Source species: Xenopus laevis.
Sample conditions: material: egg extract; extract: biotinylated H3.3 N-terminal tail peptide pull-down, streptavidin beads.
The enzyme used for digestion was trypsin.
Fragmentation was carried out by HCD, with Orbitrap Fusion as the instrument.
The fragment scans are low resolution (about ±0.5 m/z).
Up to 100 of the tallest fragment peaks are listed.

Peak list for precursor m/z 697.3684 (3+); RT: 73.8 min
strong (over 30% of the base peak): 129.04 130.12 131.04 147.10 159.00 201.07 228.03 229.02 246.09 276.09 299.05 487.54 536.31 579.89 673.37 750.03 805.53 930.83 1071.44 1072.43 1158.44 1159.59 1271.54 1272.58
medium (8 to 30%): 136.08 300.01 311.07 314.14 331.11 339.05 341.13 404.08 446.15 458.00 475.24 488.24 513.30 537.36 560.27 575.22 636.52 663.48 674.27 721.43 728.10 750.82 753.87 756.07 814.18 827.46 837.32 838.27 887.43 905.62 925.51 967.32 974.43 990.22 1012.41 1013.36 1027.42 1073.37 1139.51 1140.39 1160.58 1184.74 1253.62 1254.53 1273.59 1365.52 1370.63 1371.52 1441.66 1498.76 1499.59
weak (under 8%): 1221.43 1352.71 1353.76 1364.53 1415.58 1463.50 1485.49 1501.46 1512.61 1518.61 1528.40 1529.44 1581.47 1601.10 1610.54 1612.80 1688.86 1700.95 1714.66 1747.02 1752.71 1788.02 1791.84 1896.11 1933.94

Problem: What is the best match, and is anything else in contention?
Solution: SASAFQGAVISPHYDSLLVK (99%)

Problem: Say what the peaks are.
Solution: 147.10: y1; 837.32: y7; 974.43: y8; 1071.44: y9; 536.31: y9(2+); 1158.44: y10; 579.89: y10(2+); 1271.54: y11; 636.52: y11(2+); 1370.63: y12; 1441.66: y13; 721.43: y13(2+); 1498.76: y14; 750.03: y14(2+); 814.18: y15(2+); 887.43: y16(2+); 159.00: b2; 1253.62: b13; 129.04: y1-18; 341.13: y3-18; 1352.71: y12-18; 299.05: b4-18; 446.15: b5-18; 575.22: b6-17; 131.04: a2; 228.03: y2-18 or b3-18; 246.09: y2 or b3; 136.08: imm. Y; 1072.43: y9 13C; 1159.59: y10 13C; 1254.53: b13 13C; 1353.76: y12-18 13C

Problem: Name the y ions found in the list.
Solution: y1, y7, y8, y9, y10, y11, y12, y13, y14, y15 and y16.

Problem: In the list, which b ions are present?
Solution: b2 and b13.

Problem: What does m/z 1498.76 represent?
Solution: m/z 1498.76: y14, the last 14 residues (GAVISPHYDSLLVK), charge 1+.